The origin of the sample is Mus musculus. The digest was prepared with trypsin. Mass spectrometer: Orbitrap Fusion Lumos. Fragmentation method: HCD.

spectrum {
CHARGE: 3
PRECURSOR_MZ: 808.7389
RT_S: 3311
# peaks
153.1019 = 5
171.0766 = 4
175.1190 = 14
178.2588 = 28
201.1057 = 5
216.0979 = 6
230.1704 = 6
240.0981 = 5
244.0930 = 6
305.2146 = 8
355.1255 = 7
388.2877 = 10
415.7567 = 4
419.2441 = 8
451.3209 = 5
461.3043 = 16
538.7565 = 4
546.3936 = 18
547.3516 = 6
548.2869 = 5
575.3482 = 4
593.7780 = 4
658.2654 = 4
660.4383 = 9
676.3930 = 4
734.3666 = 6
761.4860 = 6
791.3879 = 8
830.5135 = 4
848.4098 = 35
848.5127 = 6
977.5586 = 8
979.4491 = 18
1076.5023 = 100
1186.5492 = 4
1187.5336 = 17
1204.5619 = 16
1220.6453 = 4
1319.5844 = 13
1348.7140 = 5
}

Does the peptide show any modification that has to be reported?
Yes, namely a TMTpro tag on K2.

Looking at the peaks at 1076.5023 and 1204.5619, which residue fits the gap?
Gap of 128.0596 observed, consistent with residue mass 128.0586 for glutamine (Q).

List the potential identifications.
LK(tmtpro)NTSEQDQPMGGWEMIR
Match confidence: secure

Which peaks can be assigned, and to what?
{"y1+ +R": 175.12, "y3+ +MI": 419.24, "y4+ +E": 548.29, "y5+ +W": 734.37, "y6+ +G": 791.39, "y7+ +G": 848.41, "y8+ +M": 979.45, "y9+ +P": 1076.50, "y9++": 538.76, "y10+ +Q": 1204.56, "y11+ +D": 1319.58, "b2+ +LK(tmtpro)": 546.39, "b3+ +N": 660.44, "b4+ +T": 761.49, "b5+ +S": 848.51, "b6+ +E": 977.56, "b8+ +QD": 1220.65, "b9+ +Q": 1348.71, "y10-H2O+": 1186.55, "y10-NH3+": 1187.53, "y10-H2O++": 593.78, "b5-H2O+": 830.51, "b5-H2O++": 415.76, "internal NT": 216.10, "internal QD": 244.09, "internal K(tmtpro)N": 547.35, "internal PMGGWE": 658.27, "intact tag": 305.21}